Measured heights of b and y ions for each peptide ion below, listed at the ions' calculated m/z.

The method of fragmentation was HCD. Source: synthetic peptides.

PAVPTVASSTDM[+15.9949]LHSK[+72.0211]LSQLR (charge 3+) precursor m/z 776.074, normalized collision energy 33
169.097	100	b2
175.119	9	y1
268.166	26	b3
288.203	3	y2
365.218	2	b4
416.262	3	y3
466.266	1	b5
503.294	9	y4
520.796	3	y8^2
565.334	1	b6
577.338	1	y9^2
616.378	8	y5
650.856	2	y10^2
708.369	2	y11^2
758.893	2	y12^2
802.409	5	y13^2
816.494	7	y6
845.925	11	y14^2
881.444	18	y15^2
903.526	25	y7
930.978	12	y16^2
981.502	8	y17^2
1030.028	30	y18^2
1040.585	20	y8
1079.562	1	y19^2
1153.669	6	y9
1300.704	3	y10
1415.731	3	y11
1516.779	2	y12
1603.811	3	y13
1690.843	4	y14
1761.880	2	y15

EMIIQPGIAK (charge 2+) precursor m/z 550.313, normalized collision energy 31
147.113	15	y1
218.150	14	y2
261.090	52	b2
331.234	2	y3
363.729	5	y7^2
374.174	11	b3
388.255	6	y4
485.308	100	y5
487.258	2	b4
613.367	18	y6
726.451	37	y7
839.535	19	y8
970.575	2	y9

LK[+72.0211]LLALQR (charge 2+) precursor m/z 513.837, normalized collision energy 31
175.119	20	y1
300.695	1	y5^2
303.178	4	y2
314.207	43	b2
416.262	8	y3
427.292	15	b3
457.295	7	y7^2
487.299	24	y4
540.376	1	b4
600.383	43	y5
611.413	3	b5
713.467	100	y6
913.583	14	y7

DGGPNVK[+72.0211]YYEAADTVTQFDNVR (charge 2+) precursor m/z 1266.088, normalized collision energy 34
175.119	52	y1
327.130	9	b4
388.230	93	y3
441.173	29	b5
503.257	23	y4
540.241	73	b6
650.326	41	y5
740.357	33	b7
778.384	33	y6
879.432	69	y7
903.421	18	b8
978.500	33	y8
1079.548	89	y9
1194.575	58	y10
1265.612	98	y11
1336.649	84	y12
1465.692	67	y13
1628.755	100	y14
1791.818	77	y15
1991.935	48	y16

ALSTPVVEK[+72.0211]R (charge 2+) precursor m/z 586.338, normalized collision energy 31
175.119	24	y1
185.128	48	b2
373.208	6	b4
375.235	15	y2
400.237	53	y6^2
450.761	10	y7^2
470.261	3	b5
504.278	14	y3
569.329	11	b6
603.346	21	y4
702.414	11	y5
797.440	1	b8
799.467	100	y6
900.515	11	y7
987.547	39	y8
1100.631	1	y9

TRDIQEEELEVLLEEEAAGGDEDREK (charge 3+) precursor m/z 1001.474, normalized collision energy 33
147.113	13	y1
373.183	8	b3
432.257	25	y3
453.202	7	y8^2
486.267	7	b4
488.720	12	y9^2
501.230	30	b8^2
524.239	12	y10^2
547.283	16	y4
557.772	21	b9^2
588.760	6	y11^2
614.326	13	b5
622.294	66	b10^2
653.281	4	y12^2
671.828	34	b11^2
676.326	28	y5
717.803	7	y13^2
728.370	17	b12^2
743.368	18	b6
774.345	9	y14^2
784.912	5	b13^2
791.353	8	y6
830.887	5	y15^2
848.374	19	y7
872.411	20	b7
880.421	4	y16^2
905.396	97	y8
913.955	4	b15^2
976.433	79	y9
1001.453	63	b8
1047.470	72	y10
1114.537	32	b9
1176.513	39	y11
1243.580	100	b10
1305.555	45	y12
1342.649	81	b11
1434.598	48	y13
1455.733	55	b12
1547.682	34	y14
1568.817	18	b13
1660.766	20	y15

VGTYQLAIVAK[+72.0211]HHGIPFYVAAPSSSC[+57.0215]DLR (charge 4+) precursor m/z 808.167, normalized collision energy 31
157.097	63	b2
175.119	52	y1
258.145	21	b3
288.203	66	y2
421.208	10	b4
549.267	3	b5
581.780	2	y11^2
608.850	4	b11^2
626.305	2	y17^3
662.351	10	b6
690.039	12	b18^3
733.388	8	b7
795.399	7	y21^3
830.962	22	b15^2
841.914	5	y15^2
894.467	2	y24^3
938.954	4	y17^2
953.023	62	b17^2
981.488	12	b27^3
1034.554	100	b18^2
1084.089	32	b19^2
1119.607	31	b20^2
1143.060	1	y20^2
1155.126	11	b21^2
1216.694	1	b11
1247.168	2	b23^2
1325.615	3	y12
1341.197	4	y24^2
1660.917	4	b15